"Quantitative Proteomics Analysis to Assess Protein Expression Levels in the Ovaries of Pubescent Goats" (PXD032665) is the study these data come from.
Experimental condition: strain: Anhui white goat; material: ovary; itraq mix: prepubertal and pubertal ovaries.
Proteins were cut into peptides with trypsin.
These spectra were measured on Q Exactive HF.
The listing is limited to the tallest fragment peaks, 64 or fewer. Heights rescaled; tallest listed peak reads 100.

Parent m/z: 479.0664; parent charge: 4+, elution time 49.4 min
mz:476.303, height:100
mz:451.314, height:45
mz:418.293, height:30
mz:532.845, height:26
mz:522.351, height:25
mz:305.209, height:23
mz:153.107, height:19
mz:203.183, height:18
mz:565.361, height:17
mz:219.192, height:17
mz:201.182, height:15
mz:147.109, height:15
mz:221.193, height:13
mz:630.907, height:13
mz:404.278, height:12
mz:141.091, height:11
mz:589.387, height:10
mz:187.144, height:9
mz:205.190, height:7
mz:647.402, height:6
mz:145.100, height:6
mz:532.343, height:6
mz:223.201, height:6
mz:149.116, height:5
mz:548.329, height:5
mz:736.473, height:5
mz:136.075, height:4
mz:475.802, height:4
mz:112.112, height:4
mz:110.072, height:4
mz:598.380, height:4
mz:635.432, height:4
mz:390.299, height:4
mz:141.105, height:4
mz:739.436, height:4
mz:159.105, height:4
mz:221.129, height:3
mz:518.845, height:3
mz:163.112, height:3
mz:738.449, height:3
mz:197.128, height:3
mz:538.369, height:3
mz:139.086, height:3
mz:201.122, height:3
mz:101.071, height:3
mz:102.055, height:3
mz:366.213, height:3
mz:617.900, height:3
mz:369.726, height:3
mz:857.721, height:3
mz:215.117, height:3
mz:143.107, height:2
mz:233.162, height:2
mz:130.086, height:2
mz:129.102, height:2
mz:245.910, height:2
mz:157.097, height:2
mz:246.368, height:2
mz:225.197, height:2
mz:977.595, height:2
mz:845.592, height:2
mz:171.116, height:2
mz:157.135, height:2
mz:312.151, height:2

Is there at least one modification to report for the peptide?
Yes, modified as follows: an iTRAQ 8-plex tag on the N-terminus, an iTRAQ 8-plex tag on K2 and an iTRAQ 8-plex tag on K9.

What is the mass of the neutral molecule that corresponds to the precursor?
That works out to 1912.236 Da: (m/z − 1.00728) × 4.

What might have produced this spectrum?
[iTRAQ8plex]-VK[iTRAQ8plex]DLLTLAK[iTRAQ8plex] [99%]

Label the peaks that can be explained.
[(451.314, "y1+"), (522.351, "y2+"), (635.432, "y3+"), (404.278, "b1+"), (476.303, "b3++"), (532.845, "b4++"), (589.387, "b5++"), (630.907, "b6-H2O++"), (548.329, "int K[iTRAQ8plex]D"), (305.209, "whole tag")]